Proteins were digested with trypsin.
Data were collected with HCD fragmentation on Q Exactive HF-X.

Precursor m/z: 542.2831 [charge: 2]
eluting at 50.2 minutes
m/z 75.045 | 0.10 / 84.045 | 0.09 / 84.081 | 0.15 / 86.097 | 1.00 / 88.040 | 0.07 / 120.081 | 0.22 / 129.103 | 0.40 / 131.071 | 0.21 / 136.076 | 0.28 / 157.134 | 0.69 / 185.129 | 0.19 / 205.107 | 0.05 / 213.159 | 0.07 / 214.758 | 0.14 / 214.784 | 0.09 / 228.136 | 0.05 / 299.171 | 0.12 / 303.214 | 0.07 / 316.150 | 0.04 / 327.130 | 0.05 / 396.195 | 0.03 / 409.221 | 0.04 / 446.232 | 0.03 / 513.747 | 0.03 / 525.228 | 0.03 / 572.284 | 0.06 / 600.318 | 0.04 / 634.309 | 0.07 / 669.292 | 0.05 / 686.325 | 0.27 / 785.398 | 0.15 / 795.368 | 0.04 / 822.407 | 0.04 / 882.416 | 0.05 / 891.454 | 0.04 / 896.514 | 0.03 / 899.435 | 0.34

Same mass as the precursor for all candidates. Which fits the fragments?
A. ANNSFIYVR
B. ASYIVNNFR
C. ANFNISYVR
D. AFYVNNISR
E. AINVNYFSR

AINVNYFSR, candidate E. The matched b and y ions number 0 for A, 0 for B, 0 for C, 1 for D and 8 for E.

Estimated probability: 99%
Fragment assignments: y3 = 409.221, y4 = 572.284, y5 = 686.325, y6 = 785.398, y7 = 899.435, b2 = 185.129, b3 = 299.171, b7 = 822.407, y5-NH3 = 669.292, y7-NH3 = 882.416, a2 = 157.134, int(IN) = 228.136, imm. L/I = 86.097, imm. F = 120.081, imm. Y = 136.076